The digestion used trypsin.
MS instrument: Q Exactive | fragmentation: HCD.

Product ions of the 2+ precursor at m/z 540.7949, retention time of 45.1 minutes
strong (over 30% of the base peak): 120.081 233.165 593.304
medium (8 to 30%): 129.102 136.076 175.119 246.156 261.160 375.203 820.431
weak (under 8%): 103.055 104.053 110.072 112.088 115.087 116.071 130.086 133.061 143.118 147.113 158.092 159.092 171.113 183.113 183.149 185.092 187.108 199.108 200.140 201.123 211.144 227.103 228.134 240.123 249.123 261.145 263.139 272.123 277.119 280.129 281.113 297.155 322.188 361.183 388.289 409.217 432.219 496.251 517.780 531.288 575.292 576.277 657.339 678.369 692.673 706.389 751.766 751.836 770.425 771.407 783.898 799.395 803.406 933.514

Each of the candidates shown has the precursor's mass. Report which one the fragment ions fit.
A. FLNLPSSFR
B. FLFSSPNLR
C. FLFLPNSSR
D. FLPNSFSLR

The answer is A.

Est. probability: 0.99
Identified fragments: 112.09 (immonium R-17), 120.08 (immonium F), 158.09 (y1-17), 175.12 (y1), 183.15 (internal-LP-28), 185.09 (internal-PS), 200.14 (internal-LN-28), 211.14 (internal-LP), 228.13 (internal-LN), 233.17 (a2), 261.16 (b2), 272.12 (internal-PSS), 297.16 (y5^2+), 322.19 (y2), 375.20 (b3), 409.22 (y3), 496.25 (y4), 575.29 (y5-18), 576.28 (y5-17), 593.30 (y5), 706.39 (y6), 803.41 (y7-17), 820.43 (y7), 933.51 (y8)